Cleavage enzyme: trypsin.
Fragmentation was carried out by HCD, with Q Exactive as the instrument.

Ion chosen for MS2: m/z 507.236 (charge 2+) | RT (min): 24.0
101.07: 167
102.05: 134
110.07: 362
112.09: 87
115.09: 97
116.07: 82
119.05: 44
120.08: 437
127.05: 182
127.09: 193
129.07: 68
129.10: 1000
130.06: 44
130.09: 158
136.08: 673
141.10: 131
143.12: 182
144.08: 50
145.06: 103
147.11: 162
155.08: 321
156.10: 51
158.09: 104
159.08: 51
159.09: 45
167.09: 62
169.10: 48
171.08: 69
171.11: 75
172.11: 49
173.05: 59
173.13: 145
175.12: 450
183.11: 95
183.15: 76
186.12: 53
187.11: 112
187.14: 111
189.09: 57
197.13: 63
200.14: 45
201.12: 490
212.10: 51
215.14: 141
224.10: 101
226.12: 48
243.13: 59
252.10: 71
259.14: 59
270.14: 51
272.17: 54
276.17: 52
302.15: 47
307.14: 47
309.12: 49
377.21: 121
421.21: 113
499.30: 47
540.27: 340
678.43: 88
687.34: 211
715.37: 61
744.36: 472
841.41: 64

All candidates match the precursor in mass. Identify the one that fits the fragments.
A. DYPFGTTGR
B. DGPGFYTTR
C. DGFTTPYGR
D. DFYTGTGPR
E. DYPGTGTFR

Candidate B.

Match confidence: 99%
Peak annotations: 112.09 [immonium R-17]; 120.08 [immonium F]; 136.08 [immonium Y]; 145.06 [a2]; 158.09 [y1-17]; 173.05 [b2]; 175.12 [y1]; 212.10 [internal-GPG]; 252.10 [b3-18]; 259.14 [y2-17]; 276.17 [y2]; 302.15 [internal-PGF]; 309.12 [b4-18]; 377.21 [y3]; 421.21 [y7(2+)]; 540.27 [y4]; 687.34 [y5]; 744.36 [y6]; 841.41 [y7]